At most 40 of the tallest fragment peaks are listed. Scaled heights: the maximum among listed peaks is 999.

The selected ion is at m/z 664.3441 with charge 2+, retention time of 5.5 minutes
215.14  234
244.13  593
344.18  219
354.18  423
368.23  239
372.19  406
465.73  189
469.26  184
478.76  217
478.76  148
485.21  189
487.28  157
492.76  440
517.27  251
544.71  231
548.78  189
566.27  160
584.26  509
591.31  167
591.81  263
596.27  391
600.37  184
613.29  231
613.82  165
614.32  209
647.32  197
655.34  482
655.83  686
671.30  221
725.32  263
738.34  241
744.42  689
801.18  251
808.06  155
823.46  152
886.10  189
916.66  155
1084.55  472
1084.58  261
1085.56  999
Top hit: TLEKKGSPDQPQ
P(correct): 0.99
Share of listed intensity explained: 52% | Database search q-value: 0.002 | Protein: Apolipoprotein A-IV (Apoa4, P06728) | Location: 357-368 | Taxon: Mus musculus | Stretches of unproven order: P8-D9
Assigned peaks:
215.14  234 [b2]
244.13  593 [y2]
344.18  219 [b3]
354.18  423 [y3-H2O]
368.23  239 [?]
372.19  406 [y3]
465.73  189 [?]
469.26  184 [?]
478.76  217 [b9 2+]
478.76  148 [?]
485.21  189 [?]
487.28  157 [?]
492.76  440 [y9 2+]
517.27  251 [?]
544.71  231 [?]
548.78  189 [?]
566.27  160 [?]
584.26  509 [y5]
591.31  167 [b11 2+]
591.81  263 [?]
596.27  391 [?]
600.37  184 [b5]
613.29  231 [?]
613.82  165 [y11 2+]
614.32  209 [?]
647.32  197 [?]
655.34  482 [precursor-H2O 2+]
655.83  686 [precursor-NH3 2+]
671.30  221 [y6]
725.32  263 [?]
738.34  241 [?]
744.42  689 [b7]
801.18  251 [?]
808.06  155 [?]
823.46  152 [b8-H2O]
886.10  189 [?]
916.66  155 [?]
1084.55  472 [b10]
1084.58  261 [?]
1085.56  999 [?]

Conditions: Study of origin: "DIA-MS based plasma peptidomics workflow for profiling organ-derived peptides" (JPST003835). Sample source (organism): Mus musculus. The sample: material: plasma; extract: endogenous peptide extract. Enzyme: none (no digestion step). Instrument = timsTOF HT.